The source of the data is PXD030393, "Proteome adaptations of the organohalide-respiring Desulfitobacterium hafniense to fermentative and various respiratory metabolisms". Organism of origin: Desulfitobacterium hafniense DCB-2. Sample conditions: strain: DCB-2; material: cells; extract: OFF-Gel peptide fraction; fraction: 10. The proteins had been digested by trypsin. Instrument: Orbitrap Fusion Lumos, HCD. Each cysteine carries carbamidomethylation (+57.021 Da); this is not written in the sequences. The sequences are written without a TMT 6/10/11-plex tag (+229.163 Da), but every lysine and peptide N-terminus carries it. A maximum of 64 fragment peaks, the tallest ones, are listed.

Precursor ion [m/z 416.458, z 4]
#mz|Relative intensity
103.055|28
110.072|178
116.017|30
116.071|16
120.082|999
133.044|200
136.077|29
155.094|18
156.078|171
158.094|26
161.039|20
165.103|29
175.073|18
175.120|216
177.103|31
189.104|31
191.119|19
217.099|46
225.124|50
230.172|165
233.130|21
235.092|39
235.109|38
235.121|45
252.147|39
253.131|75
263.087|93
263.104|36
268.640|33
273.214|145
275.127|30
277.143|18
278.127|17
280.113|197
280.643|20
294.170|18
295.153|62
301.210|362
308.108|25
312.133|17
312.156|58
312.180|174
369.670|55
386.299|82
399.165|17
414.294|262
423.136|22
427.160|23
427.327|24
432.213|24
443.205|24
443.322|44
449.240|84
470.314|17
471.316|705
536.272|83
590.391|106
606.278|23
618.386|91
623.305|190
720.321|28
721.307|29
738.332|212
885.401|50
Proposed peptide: ALGFCFDSSHHR [99%]
Molecular formula: C70[13C]4H108N21[15N]O20S
Theoretical neutral mass: 1661.7935 Da
Explained intensity: 85%
Backbone bonds with an ion: 11 of 11
Protein: Xylose isomerase domain protein TIM barrel (Dhaf_4027, B8FT21)
Residues: 163-174
Matched peaks:
110.07	imm(H)
120.08	imm(F)
133.04	imm(C(cam))
158.09	y1-NH3+
175.07	internal-SS
175.12	y1+
225.12	y3++
230.17	cleaved tag
235.11	internal-FD-CO
263.10	internal-FD
268.64	y4++
273.21	a1+
275.13	internal-HH
280.11	internal-FC-CO
294.17	y2-H2O+
295.15	y2-NH3+
301.21	b1+
308.11	internal-FC
312.13	internal-SSH
312.16	y5++
312.18	y2+
369.67	y6++
386.30	a2+
414.29	b2+
423.14	internal-CFD
427.16	internal-DSSH
432.21	y3-NH3+
443.21	y7++
443.32	a3+
449.24	y3+
471.32	b3+
536.27	y4+
590.39	a4+
606.28	y5-NH3+
618.39	b4+
623.31	y5+
720.32	y6-H2O+
721.31	y6-NH3+
738.33	y6+
885.40	y7+